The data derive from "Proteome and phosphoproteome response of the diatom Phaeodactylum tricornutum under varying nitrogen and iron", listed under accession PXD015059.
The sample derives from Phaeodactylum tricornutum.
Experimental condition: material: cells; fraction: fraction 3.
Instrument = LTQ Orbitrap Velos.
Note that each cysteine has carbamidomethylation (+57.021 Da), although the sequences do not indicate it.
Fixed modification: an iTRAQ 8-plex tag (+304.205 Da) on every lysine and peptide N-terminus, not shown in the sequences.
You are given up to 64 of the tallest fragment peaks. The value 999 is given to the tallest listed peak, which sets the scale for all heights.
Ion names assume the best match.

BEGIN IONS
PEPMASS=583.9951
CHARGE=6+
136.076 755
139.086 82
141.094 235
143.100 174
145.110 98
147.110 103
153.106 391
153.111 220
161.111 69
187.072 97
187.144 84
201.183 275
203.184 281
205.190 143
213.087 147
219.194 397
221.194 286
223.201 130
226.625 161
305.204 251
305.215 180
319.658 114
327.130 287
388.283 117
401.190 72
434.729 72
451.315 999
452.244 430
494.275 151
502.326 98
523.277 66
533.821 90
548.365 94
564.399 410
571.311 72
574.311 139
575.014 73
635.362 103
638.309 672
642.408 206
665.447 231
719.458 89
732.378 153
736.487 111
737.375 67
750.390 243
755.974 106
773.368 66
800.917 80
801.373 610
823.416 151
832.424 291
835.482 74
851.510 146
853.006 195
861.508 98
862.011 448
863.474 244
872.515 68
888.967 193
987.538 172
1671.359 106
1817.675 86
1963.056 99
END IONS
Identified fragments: {"y1 +K": 451.315, "y2 +I": 564.399, "y3 +T": 665.447, "y4 +A": 736.487, "y5 +D": 851.510, "y6^2 +K": 642.408, "y8^2 +NL": 755.974, "y10^2 +PD": 862.011, "y10^3": 575.014, "b1 +M(ox)": 452.244, "b2 +A": 523.277, "b3 +D": 638.309, "b4 +Y": 801.373, "b9^2": 832.424, "b10^2 +I": 888.967, "y4-NH3": 719.458, "y10-H2O^2": 853.006, "b3-CH4SO": 574.311, "b4-CH4SO": 737.375, "b9-H2O^2": 823.416, "a4": 773.368, "internal AD": 187.072, "internal PD": 213.087, "internal PDN": 327.130, "internal DSK": 635.362, "internal DDSK": 750.390, "internal PDNLK": 872.515, "internal PDNLKD": 987.538, "immonium Y": 136.076, "intact tag": 305.215}
Leading candidate: M(ox)ADYLDDSKIPDNLKDATIK
Estimated confidence: 0.99
Modified residues: oxidation on M1
Monoisotopic mass: 3497.9362 Da
Error: -2.6 ppm
Bond coverage: 13 of 19
Measured neutral mass: 3497.927 Da